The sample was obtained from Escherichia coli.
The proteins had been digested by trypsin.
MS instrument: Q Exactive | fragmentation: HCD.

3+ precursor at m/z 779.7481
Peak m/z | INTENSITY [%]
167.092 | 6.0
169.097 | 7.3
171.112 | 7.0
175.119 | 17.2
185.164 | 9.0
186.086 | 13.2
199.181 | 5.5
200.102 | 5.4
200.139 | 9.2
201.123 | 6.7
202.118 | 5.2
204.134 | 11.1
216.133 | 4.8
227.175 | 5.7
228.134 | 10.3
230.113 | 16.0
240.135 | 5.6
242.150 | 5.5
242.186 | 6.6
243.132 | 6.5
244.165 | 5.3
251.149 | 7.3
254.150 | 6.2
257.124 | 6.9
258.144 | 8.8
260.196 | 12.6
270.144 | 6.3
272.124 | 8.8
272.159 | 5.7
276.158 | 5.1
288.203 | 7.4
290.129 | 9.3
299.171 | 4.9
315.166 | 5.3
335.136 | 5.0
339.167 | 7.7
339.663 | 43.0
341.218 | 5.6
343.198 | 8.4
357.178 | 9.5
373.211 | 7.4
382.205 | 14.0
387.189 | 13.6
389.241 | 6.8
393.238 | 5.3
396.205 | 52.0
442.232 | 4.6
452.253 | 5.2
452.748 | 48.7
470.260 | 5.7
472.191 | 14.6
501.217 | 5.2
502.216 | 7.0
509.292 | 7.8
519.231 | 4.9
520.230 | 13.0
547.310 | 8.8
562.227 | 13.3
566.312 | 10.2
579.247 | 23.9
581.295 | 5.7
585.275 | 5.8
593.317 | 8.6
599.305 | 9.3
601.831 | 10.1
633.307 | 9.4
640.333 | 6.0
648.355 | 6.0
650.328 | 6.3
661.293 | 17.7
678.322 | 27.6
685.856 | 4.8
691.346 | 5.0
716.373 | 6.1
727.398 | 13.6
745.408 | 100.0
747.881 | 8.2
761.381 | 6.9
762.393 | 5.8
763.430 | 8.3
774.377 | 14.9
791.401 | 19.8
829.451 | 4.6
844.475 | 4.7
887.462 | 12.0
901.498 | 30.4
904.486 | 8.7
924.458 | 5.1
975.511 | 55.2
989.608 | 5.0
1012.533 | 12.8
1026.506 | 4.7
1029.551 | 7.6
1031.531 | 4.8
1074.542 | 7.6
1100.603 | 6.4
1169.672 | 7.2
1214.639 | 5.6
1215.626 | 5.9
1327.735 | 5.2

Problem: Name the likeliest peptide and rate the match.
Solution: (ac)-M(ox)QTEHVILLNAQGVPTGTLEK
Reliability: 0.90
Alternatives: -

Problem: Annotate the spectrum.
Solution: 276.158 (y2), 389.241 (y3), 547.310 (y5), 648.355 (y6), 745.408 (y7), 373.211 (y7^2), 844.475 (y8), 901.498 (y9), 1029.551 (y10), 1100.603 (y11), 1214.639 (y12), 1327.735 (y13), 924.458 (b17^2), 1031.531 (b19^2), 258.144 (y2-H2O), 727.398 (y7-H2O), 1012.533 (y10-NH3), 599.305 (y12-NH3^2), 887.462 (b16-NH3^2), 254.150 (internal-GVP), 257.124 (internal-AQG), 272.159 (internal-GTL), 299.171 (internal-LNA), 341.218 (internal-LLN), 357.178 (internal-PTGT), 470.260 (internal-PTGTL)

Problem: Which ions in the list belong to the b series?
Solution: b17 and b19.